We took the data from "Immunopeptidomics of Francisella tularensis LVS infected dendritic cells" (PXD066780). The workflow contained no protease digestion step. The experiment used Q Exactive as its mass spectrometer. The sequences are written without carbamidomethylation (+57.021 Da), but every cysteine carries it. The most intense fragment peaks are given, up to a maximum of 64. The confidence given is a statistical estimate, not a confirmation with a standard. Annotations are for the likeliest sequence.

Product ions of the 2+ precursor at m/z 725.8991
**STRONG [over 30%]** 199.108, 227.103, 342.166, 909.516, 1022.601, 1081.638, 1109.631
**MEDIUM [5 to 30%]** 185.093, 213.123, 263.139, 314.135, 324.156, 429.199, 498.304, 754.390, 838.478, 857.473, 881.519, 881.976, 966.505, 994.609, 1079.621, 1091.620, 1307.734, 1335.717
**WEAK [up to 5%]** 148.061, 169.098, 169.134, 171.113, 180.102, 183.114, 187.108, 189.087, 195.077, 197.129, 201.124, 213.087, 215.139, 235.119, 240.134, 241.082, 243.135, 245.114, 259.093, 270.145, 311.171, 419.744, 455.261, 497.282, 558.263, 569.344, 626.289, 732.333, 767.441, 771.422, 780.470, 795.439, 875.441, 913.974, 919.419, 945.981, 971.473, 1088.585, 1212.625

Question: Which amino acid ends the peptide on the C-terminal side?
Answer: Proline (P)

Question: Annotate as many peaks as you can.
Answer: 169.10: internal-AP; 171.11: internal-PT-CO; 183.11: internal-LS-H2O; 185.09: internal-SP; 199.11: internal-PT; 201.12: internal-LS; 215.14: a2; 227.10: y2-H2O; 243.14: b2; 245.11: y2; 270.15: internal-APT; 314.14: internal-SPE; 324.16: y3-H2O; 342.17: y3; 419.74: b8^2; 429.20: y4; 455.26: b9^2; 498.30: b4; 569.34: b5; 767.44: b7; 838.48: b8; 881.52: a9; 909.52: b9; 994.61: a10; 1022.60: b10; 1081.64: a11; 1091.62: b11-H2O; 1109.63: b11; 1307.73: a13; 1335.72: b13

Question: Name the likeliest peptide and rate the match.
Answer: ELVRAPTAALSPEP, probability 99%

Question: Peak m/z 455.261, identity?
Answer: m/z 455.261 is b9^2: the first 9 residues (ELVRAPTAA), charge 2+.

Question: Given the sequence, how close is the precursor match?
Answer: theoretical_mz=725.8986; error=+0.6 ppm.

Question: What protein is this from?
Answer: Scaffold attachment factor B1 (Safb, D3YXK2, Mus musculus), residues 356 to 369 (shared; other genes: 2).

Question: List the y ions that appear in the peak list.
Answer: y2, y3 and y4.